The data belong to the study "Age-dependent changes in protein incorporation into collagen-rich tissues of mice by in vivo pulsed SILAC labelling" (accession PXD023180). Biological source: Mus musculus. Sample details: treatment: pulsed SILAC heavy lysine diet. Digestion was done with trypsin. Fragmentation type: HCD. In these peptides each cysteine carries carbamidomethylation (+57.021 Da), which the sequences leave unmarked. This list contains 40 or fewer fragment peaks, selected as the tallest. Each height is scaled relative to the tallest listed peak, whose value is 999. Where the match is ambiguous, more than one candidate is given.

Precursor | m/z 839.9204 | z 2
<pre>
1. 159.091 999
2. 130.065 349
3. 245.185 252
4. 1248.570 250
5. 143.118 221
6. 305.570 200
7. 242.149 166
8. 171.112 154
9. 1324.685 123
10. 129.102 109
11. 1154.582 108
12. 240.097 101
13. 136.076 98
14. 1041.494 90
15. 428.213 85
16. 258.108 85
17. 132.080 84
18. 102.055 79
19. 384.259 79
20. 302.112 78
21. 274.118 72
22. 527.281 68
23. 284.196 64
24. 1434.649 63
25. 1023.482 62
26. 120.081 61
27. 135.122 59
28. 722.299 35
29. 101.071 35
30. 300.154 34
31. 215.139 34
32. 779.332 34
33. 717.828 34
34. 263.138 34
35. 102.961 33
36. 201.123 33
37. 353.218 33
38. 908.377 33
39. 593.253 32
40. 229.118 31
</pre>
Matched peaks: 159.091 = immonium W; 245.185 = y2; 1248.570 = b11; 143.118 = a2; 171.112 = b2; 240.097 = int(EQ-H2O); 136.076 = immonium Y; 428.213 = b4; 258.108 = int(EQ); 102.055 = immonium E; 302.112 = int(DW); 274.118 = int(DW-CO); 527.281 = b5; 1434.649 = b12; 101.071 = immonium Q; 300.154 = b3; 717.828 = b12++; 201.123 = int(VE-CO); 229.118 = int(VE)
Top candidate: GLEQVEKGYEDWLL, probability 85%; or none of these, probability 15%
Modified residues: none
Chemical formula: C77H115N17O25
Explained intensity: 60%
Cleavages seen: 6 of 13
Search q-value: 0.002
Observed mass: 1677.826 Da